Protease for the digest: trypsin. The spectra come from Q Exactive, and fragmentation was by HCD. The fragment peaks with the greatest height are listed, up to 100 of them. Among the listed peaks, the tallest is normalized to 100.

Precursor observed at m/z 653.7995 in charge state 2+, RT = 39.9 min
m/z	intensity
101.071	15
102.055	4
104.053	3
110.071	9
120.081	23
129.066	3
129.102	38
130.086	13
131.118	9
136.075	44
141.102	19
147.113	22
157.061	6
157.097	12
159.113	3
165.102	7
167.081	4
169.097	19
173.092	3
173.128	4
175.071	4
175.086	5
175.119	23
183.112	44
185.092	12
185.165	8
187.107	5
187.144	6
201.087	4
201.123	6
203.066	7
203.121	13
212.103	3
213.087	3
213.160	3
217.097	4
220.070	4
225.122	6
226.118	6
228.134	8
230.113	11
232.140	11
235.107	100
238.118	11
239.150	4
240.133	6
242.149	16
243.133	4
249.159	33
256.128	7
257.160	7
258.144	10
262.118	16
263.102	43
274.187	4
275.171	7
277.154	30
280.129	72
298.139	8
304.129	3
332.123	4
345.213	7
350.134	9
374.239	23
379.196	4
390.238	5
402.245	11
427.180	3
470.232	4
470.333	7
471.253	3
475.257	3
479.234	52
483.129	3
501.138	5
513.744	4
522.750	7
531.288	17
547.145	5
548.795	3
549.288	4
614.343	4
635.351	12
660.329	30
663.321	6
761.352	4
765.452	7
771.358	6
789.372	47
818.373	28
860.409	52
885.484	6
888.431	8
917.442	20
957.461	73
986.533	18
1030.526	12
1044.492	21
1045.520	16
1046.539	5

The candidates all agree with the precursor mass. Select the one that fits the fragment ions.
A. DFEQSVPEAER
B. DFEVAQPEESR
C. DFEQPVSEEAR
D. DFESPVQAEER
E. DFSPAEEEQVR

DFSPAEEEQVR, labeled E.

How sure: 0.99
Fragment matches: 101.071 is immonium Q, 102.055 is immonium E, 120.081 is immonium F, 175.119 is y1, 235.107 is a2, 238.118 is int. SPA-H2O, 256.128 is int. SPA, 257.160 is y2-NH3, 263.102 is b2, 274.187 is y2, 280.129 is int. PAE-H2O, 298.139 is int. PAE, 332.123 is b3-H2O, 350.134 is b3, 402.245 is y3, 427.180 is int. PAEE, 470.232 is y8-H2O++, 479.234 is y8++, 513.744 is y9-H2O++, 522.750 is y9++, 531.288 is y4, 660.329 is y5, 771.358 is y6-H2O, 789.372 is y6, 860.409 is y7, 957.461 is y8, 1044.492 is y9